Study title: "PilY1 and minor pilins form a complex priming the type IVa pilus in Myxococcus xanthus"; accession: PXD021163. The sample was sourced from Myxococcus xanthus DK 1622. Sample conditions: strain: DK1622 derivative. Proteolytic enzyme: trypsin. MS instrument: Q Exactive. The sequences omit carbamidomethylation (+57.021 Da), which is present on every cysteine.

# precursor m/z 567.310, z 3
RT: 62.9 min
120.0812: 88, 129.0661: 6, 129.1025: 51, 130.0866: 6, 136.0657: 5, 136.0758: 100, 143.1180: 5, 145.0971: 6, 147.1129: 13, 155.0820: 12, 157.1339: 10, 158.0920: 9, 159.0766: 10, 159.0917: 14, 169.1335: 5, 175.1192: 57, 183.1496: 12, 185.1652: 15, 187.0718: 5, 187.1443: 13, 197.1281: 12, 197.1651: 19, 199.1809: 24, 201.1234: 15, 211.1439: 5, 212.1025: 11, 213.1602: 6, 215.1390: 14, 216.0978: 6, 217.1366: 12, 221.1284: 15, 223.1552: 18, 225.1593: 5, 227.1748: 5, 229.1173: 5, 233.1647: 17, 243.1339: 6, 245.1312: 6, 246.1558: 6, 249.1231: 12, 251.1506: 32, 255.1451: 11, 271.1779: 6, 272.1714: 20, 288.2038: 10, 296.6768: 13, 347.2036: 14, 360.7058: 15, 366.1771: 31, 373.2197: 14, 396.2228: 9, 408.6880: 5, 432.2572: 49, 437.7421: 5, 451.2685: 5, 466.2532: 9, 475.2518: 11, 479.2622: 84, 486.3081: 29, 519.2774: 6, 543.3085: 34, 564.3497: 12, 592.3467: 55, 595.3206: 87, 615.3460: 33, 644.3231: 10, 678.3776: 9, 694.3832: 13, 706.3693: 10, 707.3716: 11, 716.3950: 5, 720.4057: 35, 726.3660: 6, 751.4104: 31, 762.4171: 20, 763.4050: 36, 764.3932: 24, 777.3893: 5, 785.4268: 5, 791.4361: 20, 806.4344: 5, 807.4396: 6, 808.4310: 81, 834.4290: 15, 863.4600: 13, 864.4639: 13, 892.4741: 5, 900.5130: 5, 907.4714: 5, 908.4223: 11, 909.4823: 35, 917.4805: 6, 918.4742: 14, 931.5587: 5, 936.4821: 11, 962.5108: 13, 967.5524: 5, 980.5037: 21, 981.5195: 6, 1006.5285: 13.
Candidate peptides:
- HLDIIQATGGVYGSIR | confident
Formula: C75H122N22O23
Calculated monoisotopic mass: 1698.9053 Da
Cleavages seen: 13 of 15
Protein: Lipoprotein (MXAN_0962, Q1DDQ0)
Neutral mass: 1698.908 Da
Ion assignments: 136.0758 [immonium Y] | 158.0920 [y1-NH3] | 159.0766 [internal TG] | 175.1192 [y1] | 199.1809 [internal II-CO] | 201.1234 [internal SI] | 216.0978 [internal TGG] | 223.1552 [a2] | 227.1748 [internal II] | 229.1173 [internal LD] | 251.1506 [b2] | 271.1779 [y2-NH3] | 288.2038 [y2] | 296.6768 [b5^2] | 360.7058 [b6^2] | 366.1771 [b3] | 396.2228 [b7^2] | 432.2572 [y4] | 437.7421 [b8-H2O^2] | 451.2685 [a4] | 466.2532 [b9-H2O^2] | 479.2622 [b4] | 564.3497 [a5] | 592.3467 [b5] | 595.3206 [y5] | 694.3832 [y6] | 720.4057 [b6] | 751.4104 [y7] | 763.4050 [b15^2] | 791.4361 [b7] | 808.4310 [y8] | 909.4823 [y9] | 962.5108 [y10-H2O] | 1006.5285 [b10]
Further peaks fit a co-eluting peptide: RLMAAYGATFELTPR (3+, m/z 566.30): 272.1714 [y2] | 373.2197 [y3] | 543.3085 [b5] | 615.3460 [y5] | 706.3693 [b6] | 762.4171 [y6] | 834.4290 [b8] | 863.4600 [y7]